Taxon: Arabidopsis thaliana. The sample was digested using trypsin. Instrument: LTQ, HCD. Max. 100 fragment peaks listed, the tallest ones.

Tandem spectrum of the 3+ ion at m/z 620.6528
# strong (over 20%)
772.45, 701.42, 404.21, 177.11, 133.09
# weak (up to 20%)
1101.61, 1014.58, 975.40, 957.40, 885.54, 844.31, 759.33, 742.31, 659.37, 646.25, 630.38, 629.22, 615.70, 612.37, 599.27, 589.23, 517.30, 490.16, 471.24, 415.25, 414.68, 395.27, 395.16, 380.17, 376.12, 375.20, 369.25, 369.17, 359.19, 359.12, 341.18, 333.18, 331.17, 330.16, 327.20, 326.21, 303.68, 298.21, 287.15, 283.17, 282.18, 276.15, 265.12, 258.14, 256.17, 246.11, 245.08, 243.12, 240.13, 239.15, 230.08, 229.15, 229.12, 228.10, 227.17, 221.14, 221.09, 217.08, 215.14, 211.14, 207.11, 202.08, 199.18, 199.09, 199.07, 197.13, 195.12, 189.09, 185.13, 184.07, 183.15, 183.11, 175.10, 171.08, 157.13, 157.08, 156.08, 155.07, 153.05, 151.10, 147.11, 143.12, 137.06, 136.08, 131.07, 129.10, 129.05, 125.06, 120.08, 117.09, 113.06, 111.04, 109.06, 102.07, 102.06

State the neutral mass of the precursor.
The neutral mass is 1858.937 Da, from (m/z − 1.00728) × 3.

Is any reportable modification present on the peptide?
No.

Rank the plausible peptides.
NDEMVGISELAALIAGEK - confident

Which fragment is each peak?
y1	147.11
y2	276.15
y3	333.18
y4	404.21
y5	517.30
y6	630.38
y7	701.42
y8	772.45
y9	885.54
y10	1014.58
y11	1101.61
b2	230.08
b3	359.12
b4	490.16
b5	589.23
b6	646.25
b7	759.33
b9	975.40
y1-H2O	129.10
y2-H2O	258.14
y6-H2O	612.37
b6-NH3	629.22
b7-NH3	742.31
b9-H2O	957.40
a2	202.08
internal LAA	256.17
internal ALI	298.21
internal ISE	330.16
internal LAAL	369.25
internal DEM	376.12
E immonium	102.06

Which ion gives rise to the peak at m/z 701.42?
The peak at m/z 701.42 is the ion y7, which here means the last 7 residues (ALIAGEK), charge 1+.

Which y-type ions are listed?
y1, y2, y3, y4, y5, y6, y7, y8, y9, y10 and y11.